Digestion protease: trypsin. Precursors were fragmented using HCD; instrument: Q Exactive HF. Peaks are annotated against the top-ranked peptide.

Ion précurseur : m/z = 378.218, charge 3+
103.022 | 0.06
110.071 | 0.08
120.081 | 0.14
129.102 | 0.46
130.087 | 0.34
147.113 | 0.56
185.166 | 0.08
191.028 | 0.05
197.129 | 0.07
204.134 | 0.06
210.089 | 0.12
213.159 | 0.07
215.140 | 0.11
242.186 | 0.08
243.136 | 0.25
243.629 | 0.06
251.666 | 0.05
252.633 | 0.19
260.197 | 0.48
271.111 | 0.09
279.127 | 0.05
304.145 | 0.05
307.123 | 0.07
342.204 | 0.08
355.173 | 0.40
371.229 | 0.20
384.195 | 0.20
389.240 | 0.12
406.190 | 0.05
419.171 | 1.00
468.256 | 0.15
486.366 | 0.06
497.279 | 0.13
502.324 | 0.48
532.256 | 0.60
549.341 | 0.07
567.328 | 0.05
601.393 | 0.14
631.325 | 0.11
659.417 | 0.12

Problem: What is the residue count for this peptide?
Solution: The peptide has 9 residues.

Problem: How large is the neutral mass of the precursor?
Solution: 1131.632 Da. Working: subtract the proton mass 1.00728 from the m/z, then multiply by 3.

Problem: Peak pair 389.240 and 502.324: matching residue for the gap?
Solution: Subtraction gives 113.084, which matches the residue mass of leucine or isoleucine (L/I) (113.084).

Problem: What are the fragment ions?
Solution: y1 +K (147.113), y2 +L (260.197), y3 +E (389.240), y4 +L (502.324), y4++ (251.666), y5 +V (601.393), b2 +RM[Oxidation] (304.145), b3 +D (419.171), b3++ (210.089), b4 +L (532.256), b5 +V (631.325), y1-H2O (129.102), y1-NH3 (130.087), y2-H2O (242.186), y3-H2O (371.229), b3-CH4SO (355.173), b4-CH4SO (468.256), b5-CH4SO (567.328), internal-LV-CO (185.166), internal-LV (213.159), internal-LE-CO (215.140), internal-LE (243.136), internal-VLE (342.204)

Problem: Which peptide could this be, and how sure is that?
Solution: RM[Oxidation]DLVLELK
Confidence in the match: 0.99

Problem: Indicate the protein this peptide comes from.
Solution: Inositol 1,4,5-trisphosphate-gated calcium channel ITPR1 (Itpr1, P11881), residues 2080 to 2088.